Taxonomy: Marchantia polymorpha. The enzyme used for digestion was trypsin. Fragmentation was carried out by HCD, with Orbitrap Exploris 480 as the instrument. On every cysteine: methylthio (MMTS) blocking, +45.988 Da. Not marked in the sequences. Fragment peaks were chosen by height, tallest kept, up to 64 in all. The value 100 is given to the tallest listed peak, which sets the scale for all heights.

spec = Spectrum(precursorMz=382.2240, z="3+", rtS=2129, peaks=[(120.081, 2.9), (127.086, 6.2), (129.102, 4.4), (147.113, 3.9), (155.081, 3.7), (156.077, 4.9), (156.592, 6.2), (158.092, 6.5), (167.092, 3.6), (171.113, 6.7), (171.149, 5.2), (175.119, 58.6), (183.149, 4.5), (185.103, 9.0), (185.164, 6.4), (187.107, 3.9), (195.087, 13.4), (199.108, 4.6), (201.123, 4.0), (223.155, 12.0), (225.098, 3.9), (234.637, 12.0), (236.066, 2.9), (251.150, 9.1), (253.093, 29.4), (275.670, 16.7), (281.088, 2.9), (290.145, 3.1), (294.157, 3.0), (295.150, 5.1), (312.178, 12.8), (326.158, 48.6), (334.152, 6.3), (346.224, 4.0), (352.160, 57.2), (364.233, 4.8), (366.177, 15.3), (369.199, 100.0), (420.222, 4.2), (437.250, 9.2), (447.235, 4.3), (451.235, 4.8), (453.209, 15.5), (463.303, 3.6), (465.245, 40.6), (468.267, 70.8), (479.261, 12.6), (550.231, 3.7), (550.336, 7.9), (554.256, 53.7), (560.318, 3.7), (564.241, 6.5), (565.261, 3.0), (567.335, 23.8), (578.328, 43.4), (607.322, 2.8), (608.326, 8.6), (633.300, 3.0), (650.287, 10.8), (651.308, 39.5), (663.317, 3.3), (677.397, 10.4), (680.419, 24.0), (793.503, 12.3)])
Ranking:
1) VDHILVVGHR 0.99
PTMs: none
Precursor error: -1.0 ppm
Explained intensity: 68%
Labelled peaks: y3 = 369.199, y4 = 468.267, y1 = 175.119, b3 = 352.160, b5 = 578.328, b4 = 465.245, int DH = 253.093, y6 = 680.419, y5 = 567.335, int DHI = 366.177, int GH = 195.087, y2 = 312.178, int DHIL = 479.261, y7 = 793.503, y4 2+ = 234.637, int HI-CO = 223.155, b6 = 677.397, a4 = 437.250, int HI = 251.150, y3 2+ = 185.103, a5 = 550.336, y1-NH3 = 158.092, b3-H2O = 334.152, y2 2+ = 156.592, y2-NH3 = 295.150, int HIL = 364.233, b4-H2O = 447.235, int DH-CO = 225.098, a2 = 187.107, b5-H2O = 560.318, int GH-CO = 167.092, int HILV = 463.303, int VGH = 294.157